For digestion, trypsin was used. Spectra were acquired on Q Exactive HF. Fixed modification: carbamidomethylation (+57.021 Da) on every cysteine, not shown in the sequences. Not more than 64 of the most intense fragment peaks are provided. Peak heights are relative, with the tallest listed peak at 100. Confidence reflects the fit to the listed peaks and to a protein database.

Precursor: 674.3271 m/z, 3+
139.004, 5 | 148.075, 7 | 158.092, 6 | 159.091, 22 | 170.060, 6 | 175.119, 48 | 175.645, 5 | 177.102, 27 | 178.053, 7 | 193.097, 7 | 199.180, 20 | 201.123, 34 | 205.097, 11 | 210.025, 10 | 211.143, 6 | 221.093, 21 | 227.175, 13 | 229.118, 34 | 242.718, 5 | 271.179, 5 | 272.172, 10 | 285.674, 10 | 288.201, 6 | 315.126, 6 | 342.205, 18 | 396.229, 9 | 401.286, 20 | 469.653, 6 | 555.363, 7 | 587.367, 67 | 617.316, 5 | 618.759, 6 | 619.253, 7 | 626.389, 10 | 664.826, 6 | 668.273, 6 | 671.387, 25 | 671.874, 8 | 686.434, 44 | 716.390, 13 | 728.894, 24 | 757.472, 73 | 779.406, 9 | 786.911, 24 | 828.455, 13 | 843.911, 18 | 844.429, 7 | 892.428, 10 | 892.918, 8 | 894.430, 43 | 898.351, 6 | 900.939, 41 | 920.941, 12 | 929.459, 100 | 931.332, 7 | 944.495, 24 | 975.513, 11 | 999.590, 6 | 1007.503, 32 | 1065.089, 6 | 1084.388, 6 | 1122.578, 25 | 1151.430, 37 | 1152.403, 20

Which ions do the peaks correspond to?
175.12 [y1 +R], 288.20 [y2 +L], 401.29 [y3 +L], 587.37 [y4 +W], 686.43 [y5 +V], 757.47 [y6 +A], 999.59 [y8 +EI], 671.39 [y11^2 +RAD], 728.89 [y12^2 +D], 843.91 [y14^2 +DD], 900.94 [y15^2 +N], 929.46 [y16^2 +G], 221.09 [b2 +YG], 1151.43 [b10], 668.27 [b12^2 +IA], 158.09 [y1-17], 271.18 [y2-17], 285.67 [y4-17^2], 892.43 [y15-17^2], 920.94 [y16-17^2], 193.10 [a2], 199.18 [int(LL-28)], 227.18 [int(LL)], 159.09 [imm W]

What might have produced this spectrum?
YGNDDDRADEIAVWLLR
Conf.: secure
Lower-ranked matches: none found

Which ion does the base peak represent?
m/z: 929.459 | Ion: y16^2 | Description: the last 16 residues (GNDDDRADEIAVWLLR), charge 2+

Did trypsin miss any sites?
1, located after R7.

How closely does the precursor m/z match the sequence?
Against the calculated m/z of 674.3289, the error is -2.7 ppm.

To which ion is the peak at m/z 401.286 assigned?
m/z 401.286 = y3; the last 3 residues (LLR), charge 1+.